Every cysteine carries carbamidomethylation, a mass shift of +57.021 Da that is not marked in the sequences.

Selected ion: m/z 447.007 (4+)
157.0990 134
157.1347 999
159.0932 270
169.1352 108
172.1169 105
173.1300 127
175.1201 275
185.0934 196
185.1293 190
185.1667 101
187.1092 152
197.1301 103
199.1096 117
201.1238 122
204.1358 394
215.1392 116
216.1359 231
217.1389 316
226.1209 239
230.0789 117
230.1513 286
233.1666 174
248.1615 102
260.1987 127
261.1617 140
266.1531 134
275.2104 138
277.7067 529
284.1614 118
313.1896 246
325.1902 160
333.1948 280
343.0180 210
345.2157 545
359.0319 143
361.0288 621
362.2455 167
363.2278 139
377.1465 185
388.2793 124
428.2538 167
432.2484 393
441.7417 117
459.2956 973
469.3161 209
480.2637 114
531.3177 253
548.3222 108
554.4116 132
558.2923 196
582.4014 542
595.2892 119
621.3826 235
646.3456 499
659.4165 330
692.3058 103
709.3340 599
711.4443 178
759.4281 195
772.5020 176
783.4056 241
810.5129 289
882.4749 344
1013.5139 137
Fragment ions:
ion	m/z
y4	459.2956
y3-NH3	345.2157
b9	882.4749
y6	659.4165
y4^2+	230.1513
int PSK	313.1896
b8	783.4056
int PGA	226.1209
b5	558.2923
y7	772.5020
y3	362.2455
int VPGA	325.1902
y2	275.2104
b10	1013.5139
b9^2+	441.7417
Peptide call: TNDKVPGAVMLSLPSKK
Confidence in the match: 0.99
Also possible: n/a
Mods: none
Calculated monoisotopic mass: 1783.9866 Da
Backbone bonds with an ion: 8 of 16
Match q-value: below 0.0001
From protein: Uncharacterized protein (101744109, A0A8R1WIC9)

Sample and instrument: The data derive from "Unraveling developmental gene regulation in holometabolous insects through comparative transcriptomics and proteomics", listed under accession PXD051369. This one is from Bombyx mori. Conditions of this sample: material: whole animal; time: egg, freshly laid (white); stage: egg. The proteins were cleaved with trypsin. The fragmentation method was HCD, and the measurements were made on Orbitrap Exploris 480.